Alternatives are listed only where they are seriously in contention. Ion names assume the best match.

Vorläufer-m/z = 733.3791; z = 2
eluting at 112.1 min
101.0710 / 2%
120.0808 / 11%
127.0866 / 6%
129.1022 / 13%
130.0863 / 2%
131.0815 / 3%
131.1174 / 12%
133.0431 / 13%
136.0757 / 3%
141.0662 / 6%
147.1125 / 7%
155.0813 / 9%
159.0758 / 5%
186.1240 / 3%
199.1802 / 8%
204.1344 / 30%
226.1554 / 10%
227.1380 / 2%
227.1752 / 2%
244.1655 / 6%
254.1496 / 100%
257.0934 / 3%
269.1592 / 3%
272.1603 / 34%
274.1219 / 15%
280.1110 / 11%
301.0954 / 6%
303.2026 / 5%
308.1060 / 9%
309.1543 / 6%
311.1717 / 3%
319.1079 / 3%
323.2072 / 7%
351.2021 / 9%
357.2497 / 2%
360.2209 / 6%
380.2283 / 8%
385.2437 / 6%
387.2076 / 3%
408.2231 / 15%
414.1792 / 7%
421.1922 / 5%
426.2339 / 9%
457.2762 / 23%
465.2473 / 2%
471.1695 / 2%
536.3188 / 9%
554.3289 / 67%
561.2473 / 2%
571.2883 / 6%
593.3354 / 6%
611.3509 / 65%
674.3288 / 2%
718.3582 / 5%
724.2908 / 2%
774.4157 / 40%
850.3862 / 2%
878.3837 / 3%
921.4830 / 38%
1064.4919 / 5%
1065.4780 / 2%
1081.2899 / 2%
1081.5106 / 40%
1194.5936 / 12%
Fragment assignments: y1 = 147.11; y2 = 204.13; y3 = 303.20; y4 = 360.22; y5 = 457.28; y6 = 554.33; y7 = 611.35; y8 = 774.42; y9 = 921.48; y10 = 1081.51; y11 = 1194.59; b2 = 159.08; b3 = 272.16; b4 = 385.24; y1-H2O = 129.10; y1-NH3 = 130.09; y2-H2O = 186.12; y10-NH3 = 1064.49; b2-H2O = 141.07; b3-H2O = 254.15; b6-H2O = 674.33; a2 = 131.08; a3 = 244.17; a4 = 357.25; GP-CO internal = 127.09; GP internal = 155.08; IL-CO internal = 199.18; IL internal = 227.18; LC[+57.0215] internal = 274.12; C[+57.0215]F-CO internal = 280.11; C[+57.0215]F internal = 308.11; GPPG internal = 309.15; PGVG internal = 311.17; PPGV internal = 351.20; ILC[+57.0215] internal = 387.21; PPGVG internal = 408.22; LC[+57.0215]F internal = 421.19; C[+57.0215]FY internal = 471.17; Imm-F = 120.08; Imm-C(cam) = 133.04; Imm-Y = 136.08
Candidate sequences:
- GTILC[+57.0215]FYGPPGVGK - 0.99
Modified residues: carbamidomethylation on C5 | Theoretical neutral mass: 1464.7435 Da | Intensity explained: 85% | Backbone bonds with an ion: 12 of 13 | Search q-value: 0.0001 | Taxon: Helicobacter pylori

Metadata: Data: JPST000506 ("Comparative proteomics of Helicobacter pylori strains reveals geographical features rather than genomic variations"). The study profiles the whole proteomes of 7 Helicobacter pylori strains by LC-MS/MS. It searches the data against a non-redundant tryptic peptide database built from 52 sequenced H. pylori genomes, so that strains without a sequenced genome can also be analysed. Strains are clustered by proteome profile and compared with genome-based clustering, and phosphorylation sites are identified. Experimental condition: organism: Helicobacter pylori. Protein cleavage by trypsin.